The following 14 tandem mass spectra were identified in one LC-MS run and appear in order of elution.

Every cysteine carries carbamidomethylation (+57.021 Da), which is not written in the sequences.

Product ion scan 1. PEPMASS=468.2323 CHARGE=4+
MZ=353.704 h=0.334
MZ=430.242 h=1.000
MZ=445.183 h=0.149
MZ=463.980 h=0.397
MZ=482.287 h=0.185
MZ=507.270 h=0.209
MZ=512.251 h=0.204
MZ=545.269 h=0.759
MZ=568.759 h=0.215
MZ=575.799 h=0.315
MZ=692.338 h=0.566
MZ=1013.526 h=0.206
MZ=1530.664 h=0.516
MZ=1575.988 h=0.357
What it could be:
1) ELRTPHSGYHFDGTPR	0.90
Mods: none; Bond coverage: 4 of 15; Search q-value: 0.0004; Observed mass: 1868.900 Da
Peak identities:
y4 430.242
y5 545.269
y6 692.338
y10^2 568.759
b9-H2O^2 512.251
precursor-NH3^4 463.980
internal-HSGY 445.183

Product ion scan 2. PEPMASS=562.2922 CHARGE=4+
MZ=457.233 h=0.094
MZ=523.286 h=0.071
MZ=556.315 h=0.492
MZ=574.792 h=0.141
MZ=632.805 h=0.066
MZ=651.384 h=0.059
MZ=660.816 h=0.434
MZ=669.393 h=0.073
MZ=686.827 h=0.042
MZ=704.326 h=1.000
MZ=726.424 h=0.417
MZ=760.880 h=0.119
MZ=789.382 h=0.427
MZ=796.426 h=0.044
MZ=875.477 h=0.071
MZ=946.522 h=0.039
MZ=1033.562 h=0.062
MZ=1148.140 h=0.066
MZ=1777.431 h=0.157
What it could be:
1) KAGAEVIGISGDDSASHKAFASK	0.99
Mods: none; Bond coverage: 12 of 22; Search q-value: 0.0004; Observed mass: 2245.140 Da
Peak identities:
y5 523.286
y6 651.384
y8 875.477
y9 946.522
y10 1033.562
y11^2 574.792
y13^2 660.816
y14^2 704.326
y15^2 760.880
y16^2 789.382
b5 457.233
b6 556.315
b7 669.393
b8 726.424

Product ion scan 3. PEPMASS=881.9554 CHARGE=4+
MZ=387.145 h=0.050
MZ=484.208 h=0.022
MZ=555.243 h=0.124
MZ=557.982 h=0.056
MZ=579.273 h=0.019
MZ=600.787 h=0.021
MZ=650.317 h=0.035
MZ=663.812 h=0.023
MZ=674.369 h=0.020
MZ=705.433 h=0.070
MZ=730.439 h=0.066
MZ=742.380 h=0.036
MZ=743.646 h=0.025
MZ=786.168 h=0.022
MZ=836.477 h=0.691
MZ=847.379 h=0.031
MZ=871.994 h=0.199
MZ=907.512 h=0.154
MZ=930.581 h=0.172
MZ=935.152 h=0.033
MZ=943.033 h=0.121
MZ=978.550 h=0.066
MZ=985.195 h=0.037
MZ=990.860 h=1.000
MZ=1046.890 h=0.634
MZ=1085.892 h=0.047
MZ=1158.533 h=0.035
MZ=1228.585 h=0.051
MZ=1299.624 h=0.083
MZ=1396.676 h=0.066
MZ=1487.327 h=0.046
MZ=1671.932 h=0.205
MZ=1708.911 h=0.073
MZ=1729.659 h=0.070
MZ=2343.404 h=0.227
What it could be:
1) AAEDPAPASSSSKDSPAAAAAPDGATATKPKPPPIGPK	0.90
Mods: none; Bond coverage: 11 of 37; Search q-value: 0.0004; Observed mass: 3523.792 Da
Peak identities:
y7 705.433
y9 930.581
y15^2 730.439
y17 1671.932
y17^2 836.477
y17^3 557.982
y18^2 871.994
y19^2 907.512
y20^2 943.033
y21^2 978.550
y32^3 990.860
y34^3 1046.890
b5 484.208
b6 555.243
b19-H2O^2 847.379

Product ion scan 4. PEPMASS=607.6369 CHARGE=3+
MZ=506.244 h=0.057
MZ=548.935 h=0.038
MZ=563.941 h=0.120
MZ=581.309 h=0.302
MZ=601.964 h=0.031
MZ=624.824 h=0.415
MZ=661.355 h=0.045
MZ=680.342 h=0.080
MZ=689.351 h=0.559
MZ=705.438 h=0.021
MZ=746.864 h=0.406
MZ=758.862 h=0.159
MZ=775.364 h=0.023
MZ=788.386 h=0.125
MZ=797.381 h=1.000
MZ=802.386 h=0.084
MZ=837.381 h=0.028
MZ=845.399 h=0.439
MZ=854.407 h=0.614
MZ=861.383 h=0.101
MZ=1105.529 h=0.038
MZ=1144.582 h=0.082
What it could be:
1) INTDESPNTANRYGIR	0.90
Mods: none; Bond coverage: 6 of 15; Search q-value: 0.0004; Observed mass: 1819.889 Da
Peak identities:
y10^2 581.309
y11^2 624.824
y12^2 689.351
y13^2 746.864
y14^2 797.381
y15^2 854.407
y10-NH3 1144.582
y12-H2O^2 680.342
y14-H2O^2 788.386
y15-H2O^2 845.399
precursor-NH3^3 601.964

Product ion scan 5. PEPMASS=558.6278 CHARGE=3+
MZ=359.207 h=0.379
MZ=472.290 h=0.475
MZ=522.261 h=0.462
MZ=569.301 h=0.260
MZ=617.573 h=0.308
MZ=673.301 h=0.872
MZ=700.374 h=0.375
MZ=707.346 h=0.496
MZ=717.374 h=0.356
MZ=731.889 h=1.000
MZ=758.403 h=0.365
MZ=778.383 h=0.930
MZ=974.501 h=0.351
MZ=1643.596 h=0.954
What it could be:
1) ASNEGKLPVAGQYSPR	0.90
Mods: none; Bond coverage: 6 of 15; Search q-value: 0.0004; Observed mass: 1672.862 Da
Peak identities:
y3 359.207
y4 522.261
y6 707.346
y7 778.383
y9 974.501
y14^2 758.403
b7 700.374

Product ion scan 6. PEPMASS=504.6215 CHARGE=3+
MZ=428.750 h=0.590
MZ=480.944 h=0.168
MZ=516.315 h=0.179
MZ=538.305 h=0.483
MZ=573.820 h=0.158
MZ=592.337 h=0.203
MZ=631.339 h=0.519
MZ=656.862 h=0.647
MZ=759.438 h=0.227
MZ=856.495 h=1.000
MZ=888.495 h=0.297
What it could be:
1) AKELDVPKDIVER	0.99
Mods: none; Bond coverage: 7 of 12; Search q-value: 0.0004; Observed mass: 1510.843 Da
Peak identities:
y4 516.315
y5 631.339
y6 759.438
y7 856.495
y7^2 428.750
y10^2 592.337
y11^2 656.862
y12^3 480.944

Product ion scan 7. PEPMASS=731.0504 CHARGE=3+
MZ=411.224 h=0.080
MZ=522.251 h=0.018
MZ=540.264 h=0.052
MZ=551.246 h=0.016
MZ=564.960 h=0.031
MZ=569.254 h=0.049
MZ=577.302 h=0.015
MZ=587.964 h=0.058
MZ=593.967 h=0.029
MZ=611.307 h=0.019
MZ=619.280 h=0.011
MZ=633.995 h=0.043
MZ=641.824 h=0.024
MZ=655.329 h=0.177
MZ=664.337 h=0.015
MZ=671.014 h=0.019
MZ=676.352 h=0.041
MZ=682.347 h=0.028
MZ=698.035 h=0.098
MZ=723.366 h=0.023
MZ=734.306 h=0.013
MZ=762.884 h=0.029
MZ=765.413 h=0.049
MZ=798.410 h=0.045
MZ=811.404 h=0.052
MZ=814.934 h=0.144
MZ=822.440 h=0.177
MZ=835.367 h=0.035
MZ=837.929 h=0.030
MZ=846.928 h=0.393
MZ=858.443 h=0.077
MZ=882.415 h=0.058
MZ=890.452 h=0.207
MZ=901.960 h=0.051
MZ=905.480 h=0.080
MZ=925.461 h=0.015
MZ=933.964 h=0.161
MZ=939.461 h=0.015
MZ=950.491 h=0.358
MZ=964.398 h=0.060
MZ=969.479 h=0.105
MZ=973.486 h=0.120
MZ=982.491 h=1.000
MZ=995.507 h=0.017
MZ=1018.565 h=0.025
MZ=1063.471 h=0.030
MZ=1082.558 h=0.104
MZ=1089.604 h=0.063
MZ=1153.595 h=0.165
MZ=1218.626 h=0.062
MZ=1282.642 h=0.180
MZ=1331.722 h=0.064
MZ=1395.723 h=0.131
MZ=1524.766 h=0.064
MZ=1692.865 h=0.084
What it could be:
1) VKPSSPAELEALM(+15.99)GPKEYTK	0.95
Mods: oxidation on M13; Bond coverage: 15 of 19; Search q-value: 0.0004; Observed mass: 2190.129 Da
Peak identities:
y3 411.224
y4 540.264
y6 765.413
y7 822.440
y8 969.479
y9 1082.558
y10 1153.595
y10^2 577.302
y11 1282.642
y11^2 641.824
y12 1395.723
y13 1524.766
y13^2 762.884
y14^2 798.410
y15 1692.865
y15^2 846.928
y16^2 890.452
y17^2 933.964
y18^2 982.491
y18^3 655.329
y4-H2O 522.251
y8-CH4SO 905.480
y9-CH4SO 1018.565
y10-CH4SO 1089.604
y12-CH4SO 1331.722
y15-CH4SO^2 814.934
y15-H2O^2 837.929
y16-CH4SO^2 858.443
y17-CH4SO^2 901.960
y17-NH3^2 925.461
y18-CH4SO^2 950.491
y18-H2O^2 973.486
b13-H2O^2 676.352
internal-PAELEA 611.307

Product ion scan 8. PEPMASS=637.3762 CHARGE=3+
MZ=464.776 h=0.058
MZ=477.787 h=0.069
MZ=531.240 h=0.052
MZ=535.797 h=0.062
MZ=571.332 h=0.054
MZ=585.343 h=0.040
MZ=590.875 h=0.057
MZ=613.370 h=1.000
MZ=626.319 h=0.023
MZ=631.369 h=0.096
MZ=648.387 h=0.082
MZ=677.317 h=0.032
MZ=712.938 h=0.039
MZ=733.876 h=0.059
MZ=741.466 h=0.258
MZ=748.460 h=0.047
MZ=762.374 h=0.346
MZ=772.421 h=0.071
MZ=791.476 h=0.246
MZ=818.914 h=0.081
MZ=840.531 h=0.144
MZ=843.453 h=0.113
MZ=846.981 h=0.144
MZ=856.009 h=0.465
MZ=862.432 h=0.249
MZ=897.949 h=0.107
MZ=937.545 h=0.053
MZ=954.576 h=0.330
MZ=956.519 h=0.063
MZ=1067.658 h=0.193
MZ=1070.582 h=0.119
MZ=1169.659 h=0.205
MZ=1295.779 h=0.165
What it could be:
1) AKESAKDIINVKPLIDR	0.99
Mods: none; Bond coverage: 8 of 16; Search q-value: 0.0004; Observed mass: 1909.107 Da
Peak identities:
y5 613.370
y6 741.466
y7 840.531
y8 954.576
y8^2 477.787
y9 1067.658
y10^2 590.875
y11 1295.779
y11^2 648.387
y14^2 791.476
b8 843.453
b10 1070.582
b10^2 535.797
b11 1169.659
y8-NH3 937.545
y15-H2O^2 846.981
precursor-H2O^3 631.369

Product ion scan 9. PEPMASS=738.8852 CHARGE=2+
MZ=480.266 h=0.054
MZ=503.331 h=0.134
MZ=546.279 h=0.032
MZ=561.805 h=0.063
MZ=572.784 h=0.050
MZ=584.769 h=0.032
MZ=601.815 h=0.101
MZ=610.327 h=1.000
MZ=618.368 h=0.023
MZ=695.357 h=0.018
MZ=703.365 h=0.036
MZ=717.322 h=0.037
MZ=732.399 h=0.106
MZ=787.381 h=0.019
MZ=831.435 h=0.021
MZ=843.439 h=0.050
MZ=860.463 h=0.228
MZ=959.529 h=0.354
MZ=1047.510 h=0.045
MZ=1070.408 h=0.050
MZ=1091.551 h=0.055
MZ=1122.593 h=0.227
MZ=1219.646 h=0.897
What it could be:
1) AWPYVQNDLRSK	0.99
Mods: none; Bond coverage: 7 of 11; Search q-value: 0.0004; Observed mass: 1475.756 Da
Peak identities:
y4 503.331
y6 732.399
y7 860.463
y8 959.529
y8^2 480.266
y9 1122.593
y9^2 561.805
y10 1219.646
y10^2 610.327
y11^2 703.365
y7-NH3 843.439
y10-NH3^2 601.815
internal-PYVQND 717.322

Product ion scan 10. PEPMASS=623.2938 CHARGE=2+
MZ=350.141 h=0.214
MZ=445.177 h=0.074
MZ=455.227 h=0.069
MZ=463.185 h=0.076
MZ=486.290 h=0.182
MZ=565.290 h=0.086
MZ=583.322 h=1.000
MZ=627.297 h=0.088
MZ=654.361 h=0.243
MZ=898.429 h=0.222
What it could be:
1) (+42.01)-ASFDEAPPGNAK	0.90
Mods: acetylation on the N-terminus; Bond coverage: 4 of 11; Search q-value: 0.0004; Observed mass: 1244.573 Da
Peak identities:
y6 583.322
y7 654.361
y9 898.429
b4 463.185
b4-H2O 445.177

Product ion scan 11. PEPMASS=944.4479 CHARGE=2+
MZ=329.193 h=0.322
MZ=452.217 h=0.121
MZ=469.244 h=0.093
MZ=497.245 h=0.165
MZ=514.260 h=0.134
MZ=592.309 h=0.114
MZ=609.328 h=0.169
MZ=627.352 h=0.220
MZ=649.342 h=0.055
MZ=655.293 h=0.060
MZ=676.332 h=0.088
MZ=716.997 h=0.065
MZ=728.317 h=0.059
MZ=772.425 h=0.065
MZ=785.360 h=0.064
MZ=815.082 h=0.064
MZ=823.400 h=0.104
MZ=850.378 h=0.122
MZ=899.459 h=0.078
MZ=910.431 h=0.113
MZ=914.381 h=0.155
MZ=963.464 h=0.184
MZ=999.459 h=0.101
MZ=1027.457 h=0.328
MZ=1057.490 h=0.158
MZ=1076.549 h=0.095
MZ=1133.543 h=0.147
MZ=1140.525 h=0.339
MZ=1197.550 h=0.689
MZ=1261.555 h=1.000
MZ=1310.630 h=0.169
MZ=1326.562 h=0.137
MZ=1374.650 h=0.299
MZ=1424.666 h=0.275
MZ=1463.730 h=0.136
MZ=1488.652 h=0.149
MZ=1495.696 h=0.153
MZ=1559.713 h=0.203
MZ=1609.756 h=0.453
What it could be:
1) TINANIGM(+15.99)FGTM(+15.99)KEITD	0.90
Mods: oxidation on M8 and oxidation on M12; Bond coverage: 6 of 16; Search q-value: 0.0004; Observed mass: 1886.881 Da
Peak identities:
y8 910.431
y9 1057.490
y11 1261.555
y12 1374.650
y13 1488.652
y14 1559.713
b5 514.260
b6 627.352
y10-CH4SO 1140.525
y11-CH4SO 1197.550
y12-CH4SO 1310.630
y15-CH4SO 1609.756
b5-NH3 497.245
b6-H2O 609.328

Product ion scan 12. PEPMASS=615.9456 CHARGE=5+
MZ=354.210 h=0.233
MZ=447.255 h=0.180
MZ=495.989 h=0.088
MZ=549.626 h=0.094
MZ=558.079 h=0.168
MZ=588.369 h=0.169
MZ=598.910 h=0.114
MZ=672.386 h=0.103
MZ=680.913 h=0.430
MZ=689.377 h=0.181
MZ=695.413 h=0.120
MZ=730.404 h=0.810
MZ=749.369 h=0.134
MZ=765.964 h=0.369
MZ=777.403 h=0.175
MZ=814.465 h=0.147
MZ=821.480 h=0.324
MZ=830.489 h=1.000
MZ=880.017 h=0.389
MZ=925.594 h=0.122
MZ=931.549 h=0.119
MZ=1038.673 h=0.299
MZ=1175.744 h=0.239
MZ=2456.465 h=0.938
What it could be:
1) QVFDEEVKQITVEAVNAHLDILRPAIK	0.90
Mods: none; Bond coverage: 7 of 26; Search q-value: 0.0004; Observed mass: 3074.692 Da
Peak identities:
y8 925.594
y9 1038.673
y10 1175.744
y10^2 588.369
y12^2 680.913
y14^2 765.964
y15^2 830.489
y16^2 880.017
y12-NH3^2 672.386
y15-H2O^2 821.480

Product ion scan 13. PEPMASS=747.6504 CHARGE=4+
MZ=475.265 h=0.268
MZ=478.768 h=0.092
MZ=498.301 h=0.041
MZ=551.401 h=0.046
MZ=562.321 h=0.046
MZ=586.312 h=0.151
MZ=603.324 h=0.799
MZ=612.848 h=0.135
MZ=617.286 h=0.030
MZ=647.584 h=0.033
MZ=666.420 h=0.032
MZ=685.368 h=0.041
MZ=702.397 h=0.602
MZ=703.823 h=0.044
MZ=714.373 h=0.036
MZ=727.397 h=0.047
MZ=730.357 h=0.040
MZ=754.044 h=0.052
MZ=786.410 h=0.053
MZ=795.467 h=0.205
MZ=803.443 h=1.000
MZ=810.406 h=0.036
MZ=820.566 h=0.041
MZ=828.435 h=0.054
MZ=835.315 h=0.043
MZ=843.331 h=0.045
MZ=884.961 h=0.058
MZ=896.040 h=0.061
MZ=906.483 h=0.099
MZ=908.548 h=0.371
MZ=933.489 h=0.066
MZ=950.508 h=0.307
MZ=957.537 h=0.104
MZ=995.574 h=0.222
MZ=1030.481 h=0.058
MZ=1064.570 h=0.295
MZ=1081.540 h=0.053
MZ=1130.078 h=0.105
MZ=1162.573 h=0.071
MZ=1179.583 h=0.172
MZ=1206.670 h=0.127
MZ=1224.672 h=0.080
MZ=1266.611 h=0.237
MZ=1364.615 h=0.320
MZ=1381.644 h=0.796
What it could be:
1) GIVPLIKVDEISQTIDSDNFTVQNSVR	0.90
Mods: none; Bond coverage: 9 of 26; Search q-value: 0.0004; Observed mass: 2986.572 Da
Peak identities:
y4 475.265
y5 603.324
y6 702.397
y7 803.443
y8 950.508
y10 1179.583
y11 1266.611
y12 1381.644
b8 820.566
y6-NH3 685.368
y7-NH3 786.410
y8-NH3 933.489
y12-NH3 1364.615
b15-NH3^2 795.467
internal-PLIKVD 666.420

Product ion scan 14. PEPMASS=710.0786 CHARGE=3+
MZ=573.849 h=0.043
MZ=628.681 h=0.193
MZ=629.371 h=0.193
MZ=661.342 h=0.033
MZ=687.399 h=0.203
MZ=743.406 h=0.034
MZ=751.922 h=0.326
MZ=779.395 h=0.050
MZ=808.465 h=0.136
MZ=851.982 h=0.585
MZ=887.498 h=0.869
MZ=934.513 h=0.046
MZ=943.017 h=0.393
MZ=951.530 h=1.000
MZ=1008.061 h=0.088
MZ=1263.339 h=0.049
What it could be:
1) IIQASLEDISYLLRIPQR	0.90
Mods: none; Bond coverage: 6 of 17; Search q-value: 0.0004; Observed mass: 2127.214 Da
Peak identities:
y11^2 687.399
y12^2 751.922
y14^2 851.982
y15^2 887.498
y16^2 951.530
b14^2 808.465
y12-NH3^2 743.406
y16-NH3^2 943.017

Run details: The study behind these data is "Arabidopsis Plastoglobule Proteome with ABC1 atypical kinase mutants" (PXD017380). The sample was sourced from Arabidopsis thaliana. The sample: strain: Col-0; time: 2.5 weeks growth; medium: soil, 16 hour photoperiod. Peptides were generated by digestion with trypsin. For these measurements the instrument was Q Exactive.